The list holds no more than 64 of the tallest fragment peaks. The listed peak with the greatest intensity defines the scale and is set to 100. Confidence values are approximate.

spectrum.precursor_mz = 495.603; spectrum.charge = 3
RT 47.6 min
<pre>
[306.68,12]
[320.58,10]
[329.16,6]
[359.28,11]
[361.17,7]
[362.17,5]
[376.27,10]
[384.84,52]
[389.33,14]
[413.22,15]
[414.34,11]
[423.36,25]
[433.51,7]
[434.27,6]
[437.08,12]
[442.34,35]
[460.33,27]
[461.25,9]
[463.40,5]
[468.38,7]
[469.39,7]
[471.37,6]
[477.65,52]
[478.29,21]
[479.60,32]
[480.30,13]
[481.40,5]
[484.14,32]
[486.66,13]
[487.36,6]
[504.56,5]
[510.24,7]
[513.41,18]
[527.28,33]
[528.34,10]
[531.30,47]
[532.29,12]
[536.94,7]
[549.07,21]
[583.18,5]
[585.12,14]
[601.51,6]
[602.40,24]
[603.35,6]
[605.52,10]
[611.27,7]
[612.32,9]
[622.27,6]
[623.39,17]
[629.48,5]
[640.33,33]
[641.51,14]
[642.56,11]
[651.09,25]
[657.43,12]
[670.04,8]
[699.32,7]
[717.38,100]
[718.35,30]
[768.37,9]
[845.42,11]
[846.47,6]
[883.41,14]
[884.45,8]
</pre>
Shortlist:
* LAVENLQDAAALEK 0.99
Formula: C64H109N17O23; Calculated monoisotopic mass: 1483.7882 Da; Share of listed intensity explained: 73%; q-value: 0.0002
Peak labels: y7 717.38, b9++ 477.65, b7++ 384.84, y5 531.30, b8++ 442.34, b6 640.33, b5 527.28, y9++ 479.60, y7 isotope 718.35, y4 460.33, y12++ 651.09, y8++ 423.36, y6 602.40, b11++ 549.07, b10++ 513.41, b4 413.22, b6 isotope 641.51, y3 389.33, b8 883.41, y5 isotope 532.29, y7++ 359.28, y8 845.42, b5 isotope 528.34, b12++ 605.52, y4 isotope 461.25, a6 612.32, b7 768.37, b8 isotope 884.45, b13++ 670.04, y7-H2O 699.32, b5-NH3 510.24, y10++ 536.94, y6 isotope 603.35, b6-H2O 622.27, y11++ 601.51, y8 isotope 846.47

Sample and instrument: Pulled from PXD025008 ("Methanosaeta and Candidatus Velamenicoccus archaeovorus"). Sample conditions: run type: fraction series; organism: Methanosaeta and Candidatus Velamenicoccus archaeovorus (enrichment culture); material: cells; medium: methanogenic medium with limonene as carbon source; extract: 10 000 S pellet (10kS cells); fraction: gel slice 01. The digestion used trypsin. The peptide ions were fragmented by CID; the mass spectrometer was LTQ Orbitrap Velos. MS2 resolution: low (0.5 m/z tolerance).